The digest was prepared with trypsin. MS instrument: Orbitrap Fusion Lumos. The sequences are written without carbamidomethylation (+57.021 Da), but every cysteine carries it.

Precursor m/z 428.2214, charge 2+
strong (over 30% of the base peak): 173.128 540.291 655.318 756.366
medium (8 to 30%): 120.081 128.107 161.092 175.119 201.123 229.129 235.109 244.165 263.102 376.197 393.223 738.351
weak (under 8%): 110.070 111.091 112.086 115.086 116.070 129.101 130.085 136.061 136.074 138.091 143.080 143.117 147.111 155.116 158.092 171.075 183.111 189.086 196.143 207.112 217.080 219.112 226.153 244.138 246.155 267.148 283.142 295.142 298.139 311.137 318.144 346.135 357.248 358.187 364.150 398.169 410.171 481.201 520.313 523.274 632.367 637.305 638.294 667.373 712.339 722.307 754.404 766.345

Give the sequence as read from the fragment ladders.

Neutral precursor mass: 854.428 Da, from m/z 428.2214 at charge 2+.

y series, C-terminal residue first, counted from water plus a proton (19.018):
y1 175.119: +156.101 = R
y2 246.155: +71.036 = A
y3 393.223: +147.068 = F
y4 540.291: +147.068 = F
y5 655.318: +115.027 = D
y6 756.366: +101.048 = T
Going from the last y ion to the whole peptide (MH+): 99.07 = V

Peptide matched to the spectrum: VTDFFAR, computed mass 854.429 Da.

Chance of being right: 0.99
Ions assigned: 112.086 -> imm R-NH3, 120.081 -> imm F, 158.092 -> y1-NH3, 173.128 -> a2, 175.119 -> y1, 183.111 -> b2-H2O, 189.086 -> TD-CO internal, 201.123 -> b2, 217.080 -> TD internal, 219.112 -> FA internal, 229.129 -> y2-NH3, 235.109 -> DF-CO internal, 246.155 -> y2, 263.102 -> DF internal, 267.148 -> FF-CO internal, 295.142 -> FF internal, 298.139 -> b3-H2O, 364.150 -> TDF internal, 376.197 -> y3-NH3, 393.223 -> y3, 410.171 -> DFF internal, 540.291 -> y4, 637.305 -> y5-H2O, 638.294 -> y5-NH3, 655.318 -> y5, 738.351 -> y6-H2O, 756.366 -> y6